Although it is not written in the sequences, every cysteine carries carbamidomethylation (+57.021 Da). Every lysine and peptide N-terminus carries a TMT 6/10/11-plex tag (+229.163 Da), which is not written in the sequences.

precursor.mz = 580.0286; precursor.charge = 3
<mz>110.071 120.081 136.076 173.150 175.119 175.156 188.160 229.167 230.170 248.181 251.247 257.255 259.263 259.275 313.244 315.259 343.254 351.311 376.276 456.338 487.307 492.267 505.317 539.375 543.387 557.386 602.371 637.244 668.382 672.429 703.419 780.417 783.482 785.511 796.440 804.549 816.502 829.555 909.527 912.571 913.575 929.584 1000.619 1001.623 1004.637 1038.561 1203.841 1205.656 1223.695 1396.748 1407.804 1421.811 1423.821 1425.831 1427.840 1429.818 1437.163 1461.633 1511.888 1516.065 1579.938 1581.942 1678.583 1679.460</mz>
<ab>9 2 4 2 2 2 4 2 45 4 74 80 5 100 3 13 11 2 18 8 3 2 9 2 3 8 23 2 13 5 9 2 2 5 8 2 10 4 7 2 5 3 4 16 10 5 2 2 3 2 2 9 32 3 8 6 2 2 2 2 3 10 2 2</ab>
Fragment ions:
imm Y: 136.08
whole tag: 230.17
a1: 315.26
b1: 343.25
y1: 376.28
y2-H2O: 487.31
y2: 505.32
y3: 668.38
y4: 796.44
b3: 829.56
y5: 909.53
y6: 1038.56
Best hit: LKELQYEK
Estimated confidence: probable
Competing matches: none
Modified residues: only the fixed ones | Formula: C72[13C]12H139N14[15N]3O21 | Monoisotopic mass: 1737.0645 Da | Explained intensity: 21% | Bond coverage: 7 of 7 | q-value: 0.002 | Residues the ladder does not order: none

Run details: The sample was prepared from Mytilus galloprovincialis. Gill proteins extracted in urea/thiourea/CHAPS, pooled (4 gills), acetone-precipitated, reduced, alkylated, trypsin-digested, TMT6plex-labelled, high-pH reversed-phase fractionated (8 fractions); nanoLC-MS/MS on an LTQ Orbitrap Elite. Sample details: run type: fraction series; material: gills; mixed conditions: control, solvent control (acetone) and TDCPP 10 µg/L at 7 and 28 days; extract: high pH reversed-phase peptide fraction; fraction: fraction 6. Proteins were cut into peptides with trypsin. Recorded on LTQ Orbitrap Elite.